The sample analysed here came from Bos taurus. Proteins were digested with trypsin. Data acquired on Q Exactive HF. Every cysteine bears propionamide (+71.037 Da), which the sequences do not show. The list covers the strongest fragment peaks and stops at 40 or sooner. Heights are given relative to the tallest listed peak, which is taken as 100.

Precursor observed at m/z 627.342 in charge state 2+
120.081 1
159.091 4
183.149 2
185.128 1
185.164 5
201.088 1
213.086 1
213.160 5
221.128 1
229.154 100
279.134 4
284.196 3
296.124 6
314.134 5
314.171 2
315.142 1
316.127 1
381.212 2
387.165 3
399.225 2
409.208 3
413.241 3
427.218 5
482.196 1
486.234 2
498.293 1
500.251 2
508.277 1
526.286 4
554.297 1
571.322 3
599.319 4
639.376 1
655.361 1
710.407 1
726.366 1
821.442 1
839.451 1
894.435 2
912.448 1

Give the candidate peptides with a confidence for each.
VLAEWPDTLPL - confident

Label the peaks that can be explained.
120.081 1 ?
159.091 4 imm. W
183.149 2 ?
185.128 1 internal LA
185.164 5 a2
201.088 1 internal AE
213.086 1 internal PD
213.160 5 b2
221.128 1 ?
229.154 100 y2
279.134 4 ?
284.196 3 b3
296.124 6 internal PDT-H2O
314.134 5 internal PDT
314.171 2 internal LAE
315.142 1 ?
316.127 1 internal EW
381.212 2 ?
387.165 3 internal AEW
399.225 2 ?
409.208 3 ?
413.241 3 b4
427.218 5 internal PDTL
482.196 1 ?
486.234 2 ?
498.293 1 ?
500.251 2 internal LAEW
508.277 1 ?
526.286 4 ?
554.297 1 ?
571.322 3 a5
599.319 4 b5
639.376 1 ?
655.361 1 y6
710.407 1 ?
726.366 1 ?
821.442 1 ?
839.451 1 ?
894.435 2 b8-H2O
912.448 1 b8

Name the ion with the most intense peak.
m/z 229.154 represents y2, namely the last 2 residues (PL), charge 1+.

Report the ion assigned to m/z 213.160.
The peak at m/z 213.160 is the ion b2, which here means the first 2 residues (VL), charge 1+.